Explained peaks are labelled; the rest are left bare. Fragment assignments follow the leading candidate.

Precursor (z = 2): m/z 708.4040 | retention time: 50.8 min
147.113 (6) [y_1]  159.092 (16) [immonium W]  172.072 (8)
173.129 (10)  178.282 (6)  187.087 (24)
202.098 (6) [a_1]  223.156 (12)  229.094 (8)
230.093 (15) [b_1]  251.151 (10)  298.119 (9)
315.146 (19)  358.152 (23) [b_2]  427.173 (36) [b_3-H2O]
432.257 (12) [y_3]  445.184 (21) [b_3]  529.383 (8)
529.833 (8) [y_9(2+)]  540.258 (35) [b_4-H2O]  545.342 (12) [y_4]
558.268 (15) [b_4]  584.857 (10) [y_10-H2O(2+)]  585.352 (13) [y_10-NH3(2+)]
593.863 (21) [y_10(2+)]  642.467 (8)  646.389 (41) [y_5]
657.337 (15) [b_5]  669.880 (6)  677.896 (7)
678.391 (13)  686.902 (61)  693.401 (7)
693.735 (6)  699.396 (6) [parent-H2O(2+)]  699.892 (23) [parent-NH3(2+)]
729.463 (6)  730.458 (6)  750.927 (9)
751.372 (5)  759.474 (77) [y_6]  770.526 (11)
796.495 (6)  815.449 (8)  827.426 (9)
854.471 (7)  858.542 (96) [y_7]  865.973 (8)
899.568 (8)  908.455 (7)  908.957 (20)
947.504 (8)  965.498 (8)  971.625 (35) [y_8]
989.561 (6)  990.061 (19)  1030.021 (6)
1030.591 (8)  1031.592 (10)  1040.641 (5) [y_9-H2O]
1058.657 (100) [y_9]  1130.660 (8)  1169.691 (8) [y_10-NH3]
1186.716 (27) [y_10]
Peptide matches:
1. [Carbamyl]-WQSLVLTIREK	strong
PTMs: carbamylation on the N-terminus | Elemental formula: C64H106N18O18 | Calculated mass: 1414.7932 Da | Mass error: +0.1 ppm | Matched intensity: 63% | Backbone bonds with an ion: 9 of 10 | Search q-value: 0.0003 | Residues whose order the peaks leave open: R9-E10

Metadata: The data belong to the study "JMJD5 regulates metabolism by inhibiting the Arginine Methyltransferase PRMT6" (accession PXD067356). Species in the dataset: Homo sapiens and Mus musculus. The sample: genotype: JMJD5 wild type. Protease used: trypsin. Acquisition: HCD on Orbitrap Fusion Lumos.